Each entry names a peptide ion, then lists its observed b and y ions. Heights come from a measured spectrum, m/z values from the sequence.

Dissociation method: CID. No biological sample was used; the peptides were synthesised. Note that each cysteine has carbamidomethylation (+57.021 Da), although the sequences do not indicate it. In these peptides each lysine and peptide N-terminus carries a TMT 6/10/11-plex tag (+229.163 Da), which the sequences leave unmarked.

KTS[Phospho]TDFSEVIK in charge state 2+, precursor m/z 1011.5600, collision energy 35
1) 376.276 | 46 (y1)
2) 489.360 | 20 (y2)
3) 533.803 | 2 (y7^2+)
4) 587.428 | 27 (b1)
5) 588.428 | 24 (y3)
6) 653.328 | 4 (b7^2+)
7) 667.826 | 2 (y9^2+)
8) 688.476 | 15 (b2)
9) 717.471 | 8 (y4)
10) 718.350 | 9 (y10^2+)
11) 767.384 | 7 (b9^2+)
12) 804.503 | 13 (y5)
13) 823.926 | 39 (b10^2+)
14) 855.474 | 5 (b3)
15) 951.571 | 100 (y6)
16) 956.522 | 3 (b4)
17) 1066.598 | 10 (y7)
18) 1071.549 | 53 (b5)
19) 1167.646 | 30 (y8)
20) 1218.617 | 6 (b6)
21) 1334.644 | 5 (y9)
22) 1434.692 | 7 (b8)
23) 1435.692 | 14 (y10)
24) 1533.760 | 8 (b9)
25) 1646.844 | 19 (b10)

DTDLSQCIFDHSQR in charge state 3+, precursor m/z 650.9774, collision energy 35
1) 264.138 | 12 (y4^2+)
2) 303.178 | 4 (y2)
3) 321.651 | 4 (y5^2+)
4) 345.197 | 5 (b1)
5) 390.210 | 20 (y3)
6) 395.186 | 13 (y6^2+)
7) 446.245 | 2 (b2)
8) 451.728 | 11 (y7^2+)
9) 527.268 | 50 (y4)
10) 531.743 | 28 (y8^2+)
11) 561.272 | 72 (b3)
12) 595.772 | 6 (y9^2+)
13) 639.288 | 60 (y10^2+)
14) 642.295 | 61 (y5)
15) 674.356 | 50 (b4)
16) 695.830 | 31 (y11^2+)
17) 753.344 | 9 (y12^2+)
18) 761.388 | 39 (b5)
19) 781.361 | 12 (b11^2+)
20) 789.364 | 100 (y6)
21) 803.868 | 9 (y13^2+)
22) 824.877 | 11 (b12^2+)
23) 888.907 | 11 (b13^2+)
24) 889.446 | 40 (b6)
25) 902.448 | 31 (y7)
26) 1049.477 | 14 (b7)
27) 1062.479 | 23 (y8)
28) 1162.561 | 6 (b8)
29) 1190.537 | 1 (y9)
30) 1309.630 | 3 (b9)
31) 1424.656 | 4 (b10)

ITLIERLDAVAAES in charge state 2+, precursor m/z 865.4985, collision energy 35
1) 343.254 | 8 (b1)
2) 377.167 | 1 (y4)
3) 444.302 | 6 (b2)
4) 534.853 | 1 (b7^2+)
5) 557.386 | 6 (b3)
6) 587.309 | 2 (y11^2+)
7) 592.366 | 59 (b8^2+)
8) 627.885 | 15 (b9^2+)
9) 643.851 | 1 (y12^2+)
10) 662.299 | 3 (y7)
11) 670.470 | 9 (b4)
12) 677.419 | 31 (b10^2+)
13) 694.375 | 1 (y13^2+)
14) 712.937 | 41 (b11^2+)
15) 748.456 | 55 (b12^2+)
16) 775.383 | 49 (y8)
17) 799.513 | 19 (b5)
18) 812.977 | 100 (b13^2+)
19) 931.484 | 7 (y9)
20) 955.614 | 3 (b6)
21) 1060.527 | 4 (y10)
22) 1068.698 | 2 (b7)
23) 1173.611 | 5 (y11)
24) 1183.725 | 6 (b8)
25) 1254.762 | 4 (b9)
26) 1286.695 | 4 (y12)
27) 1353.830 | 8 (b10)
28) 1387.743 | 15 (y13)
29) 1424.867 | 3 (b11)
30) 1495.905 | 2 (b12)

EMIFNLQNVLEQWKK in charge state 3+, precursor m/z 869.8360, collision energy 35
1) 359.213 | 38 (b1)
2) 367.270 | 8 (y2^2+)
3) 376.276 | 38 (y1)
4) 460.310 | 15 (y3^2+)
5) 490.253 | 68 (b2)
6) 524.339 | 45 (y4^2+)
7) 588.861 | 23 (y5^2+)
8) 603.337 | 100 (b3)
9) 645.403 | 42 (y6^2+)
10) 694.937 | 15 (y7^2+)
11) 733.534 | 57 (y2)
12) 750.406 | 58 (b4)
13) 751.958 | 45 (y8^2+)
14) 815.988 | 26 (y9^2+)
15) 872.530 | 4 (y10^2+)
16) 919.613 | 58 (y3)
17) 929.551 | 40 (y11^2+)
18) 977.533 | 57 (b6)
19) 1003.085 | 89 (y12^2+)
20) 1047.672 | 45 (y4)
21) 1059.627 | 40 (y13^2+)
22) 1105.591 | 36 (b7)
23) 1116.616 | 66 (b14^2+)
24) 1125.148 | 64 (y14^2+)
25) 1176.714 | 53 (y5)
26) 1219.634 | 36 (b8)
27) 1289.798 | 53 (y6)
28) 1318.703 | 26 (b9)
29) 1388.867 | 8 (y7)
30) 1431.787 | 9 (b10)
31) 1502.910 | 11 (y8)
32) 1560.829 | 13 (b11)
33) 1630.968 | 4 (y9)
34) 1688.888 | 6 (b12)
35) 1874.967 | 4 (b13)

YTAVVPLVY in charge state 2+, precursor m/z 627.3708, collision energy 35
1) 281.150 | 6 (y2)
2) 491.286 | 73 (y4)
3) 590.355 | 6 (y5)
4) 664.387 | 6 (b4)
5) 763.455 | 100 (b5)
6) 973.592 | 18 (b7)

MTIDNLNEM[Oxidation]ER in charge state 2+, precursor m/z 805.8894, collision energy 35
1) 690.369 | 100 (b4)
2) 921.409 | 56 (y7)
3) 1160.582 | 11 (b8)
4) 1250.568 | 11 (y10)

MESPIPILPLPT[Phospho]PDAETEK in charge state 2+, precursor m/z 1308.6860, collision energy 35
1) 376.276 | 3 (y1)
2) 490.253 | 12 (b2)
3) 505.318 | 4 (y2)
4) 577.285 | 11 (b3)
5) 606.366 | 6 (y3)
6) 674.338 | 4 (b4)
7) 705.342 | 1 (y10^2+)
8) 735.409 | 5 (y4)
9) 787.422 | 68 (b5)
10) 806.446 | 29 (y5)
11) 866.952 | 3 (y13^2+)
12) 884.475 | 7 (b6)
13) 915.479 | 5 (y14^2+)
14) 921.473 | 3 (y6)
15) 972.021 | 7 (y15^2+)
16) 997.559 | 47 (b7)
17) 1018.525 | 100 (y7)
18) 1020.547 | 7 (y16^2+)
19) 1064.063 | 6 (y17^2+)
20) 1110.643 | 96 (b8)
21) 1128.584 | 7 (y18^2+)
22) 1199.539 | 25 (y8)
23) 1207.696 | 11 (b9)
24) 1296.592 | 4 (y9)
25) 1320.780 | 34 (b10)
26) 1409.676 | 32 (y10)
27) 1506.729 | 33 (y11)
28) 1598.847 | 1 (b12)
29) 1619.813 | 7 (y12)
30) 1695.899 | 2 (b13)
31) 1732.897 | 21 (y13)
32) 1810.926 | 8 (b14)
33) 1829.950 | 22 (y14)
34) 1881.964 | 2 (b15)
35) 1943.034 | 4 (y15)

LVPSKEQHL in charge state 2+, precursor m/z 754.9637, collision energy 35
1) 269.161 | 2 (y2)
2) 343.254 | 29 (b1)
3) 442.323 | 40 (b2)
4) 492.336 | 2 (b5^2+)
5) 526.262 | 2 (y4)
6) 534.306 | 6 (y7^2+)
7) 539.375 | 1 (b3)
8) 556.858 | 6 (b6^2+)
9) 583.840 | 7 (y8^2+)
10) 620.887 | 20 (b7^2+)
11) 626.407 | 3 (b4)
12) 689.416 | 100 (b8^2+)
13) 883.520 | 2 (y5)
14) 970.552 | 2 (y6)
15) 983.665 | 3 (b5)
16) 1067.605 | 94 (y7)
17) 1112.708 | 5 (b6)
18) 1166.673 | 17 (y8)
19) 1240.767 | 7 (b7)

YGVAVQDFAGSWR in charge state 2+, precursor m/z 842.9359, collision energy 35
1) 361.198 | 1 (y2)
2) 393.234 | 12 (b1)
3) 448.230 | 1 (y3)
4) 450.255 | 20 (b2)
5) 505.252 | 5 (y4)
6) 549.323 | 29 (b3)
7) 576.289 | 5 (y5)
8) 620.361 | 26 (b4)
9) 646.823 | 1 (y12^2+)
10) 719.429 | 19 (b5)
11) 723.357 | 100 (y6)
12) 847.488 | 4 (b6)
13) 962.514 | 77 (b7)
14) 966.443 | 11 (y8)
15) 1065.511 | 14 (y9)
16) 1109.583 | 8 (b8)
17) 1136.548 | 34 (y10)
18) 1180.620 | 9 (b9)
19) 1235.617 | 5 (y11)
20) 1237.641 | 7 (b10)
21) 1292.638 | 23 (y12)
22) 1324.673 | 7 (b11)
23) 1510.753 | 3 (b12)

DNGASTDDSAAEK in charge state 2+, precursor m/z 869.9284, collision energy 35
1) 345.197 | 22 (b1)
2) 376.276 | 30 (y1)
3) 459.240 | 9 (b2)
4) 505.318 | 9 (y2)
5) 516.262 | 6 (b3)
6) 576.355 | 13 (y3)
7) 587.299 | 27 (b4)
8) 647.393 | 13 (y4)
9) 674.331 | 12 (b5)
10) 697.833 | 10 (y12^2+)
11) 734.425 | 100 (y5)
12) 775.378 | 9 (b6)
13) 849.452 | 57 (y6)
14) 890.405 | 56 (b7)
15) 964.478 | 8 (y7)
16) 1005.432 | 78 (b8)
17) 1065.526 | 12 (y8)
18) 1092.464 | 7 (b9)
19) 1152.558 | 20 (y9)
20) 1163.501 | 9 (b10)
21) 1223.595 | 8 (y10)
22) 1234.538 | 12 (b11)
23) 1280.617 | 8 (y11)
24) 1363.581 | 30 (b12)
25) 1394.660 | 40 (y12)

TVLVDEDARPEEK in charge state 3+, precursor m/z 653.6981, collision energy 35
1) 331.218 | 2 (b1)
2) 366.210 | 4 (y4^2+)
3) 376.276 | 3 (y1)
4) 430.286 | 3 (b2)
5) 479.780 | 100 (y6^2+)
6) 505.318 | 5 (y2)
7) 537.293 | 3 (y7^2+)
8) 543.370 | 4 (b3)
9) 601.814 | 12 (y8^2+)
10) 614.840 | 3 (b9^2+)
11) 634.361 | 1 (y3)
12) 642.439 | 2 (b4)
13) 708.862 | 1 (y10^2+)
14) 727.888 | 4 (b11^2+)
15) 731.414 | 15 (y4)
16) 757.466 | 13 (b5)
17) 765.404 | 3 (y11^2+)
18) 792.409 | 2 (b12^2+)
19) 814.938 | 4 (y12^2+)
20) 886.508 | 3 (b6)
21) 887.515 | 1 (y5)
22) 1001.535 | 28 (b7)